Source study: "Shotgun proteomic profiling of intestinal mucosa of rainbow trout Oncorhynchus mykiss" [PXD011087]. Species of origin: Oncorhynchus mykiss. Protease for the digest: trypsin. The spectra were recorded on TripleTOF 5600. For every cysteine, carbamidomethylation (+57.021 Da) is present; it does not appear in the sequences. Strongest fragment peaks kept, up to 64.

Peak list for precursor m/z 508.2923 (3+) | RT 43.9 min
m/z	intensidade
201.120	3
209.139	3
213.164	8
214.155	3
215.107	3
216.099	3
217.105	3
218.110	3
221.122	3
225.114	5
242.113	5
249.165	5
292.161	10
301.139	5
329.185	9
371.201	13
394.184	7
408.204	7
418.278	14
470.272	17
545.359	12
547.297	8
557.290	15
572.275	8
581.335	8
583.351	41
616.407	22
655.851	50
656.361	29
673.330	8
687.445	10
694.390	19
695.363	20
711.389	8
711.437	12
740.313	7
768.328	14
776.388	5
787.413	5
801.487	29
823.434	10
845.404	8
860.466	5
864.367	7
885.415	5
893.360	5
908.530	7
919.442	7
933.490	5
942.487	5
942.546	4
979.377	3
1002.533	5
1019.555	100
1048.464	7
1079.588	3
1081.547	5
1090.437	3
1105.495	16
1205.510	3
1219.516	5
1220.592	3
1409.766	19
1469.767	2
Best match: IVYKPVQNYASLK
How sure: secure, 99%
Other candidates: none in contention
PTMs: none | Monoisotopic mass: 1521.8555 Da | Precursor neutral mass: 1521.855 Da | Stretches of unproven order: Y3-K4, P5-V6, Y9-K13
Identified fragments:
ion	m/z
y9	1019.56
y11(2+)	655.85
b5-H2O	583.35
y6	695.36
y12	1409.77
y7	823.43
b2	213.16
y5	581.34
internal PVQNYA	673.33
y9-NH3	1002.53
b8	942.55
y4-NH3(2+)	201.12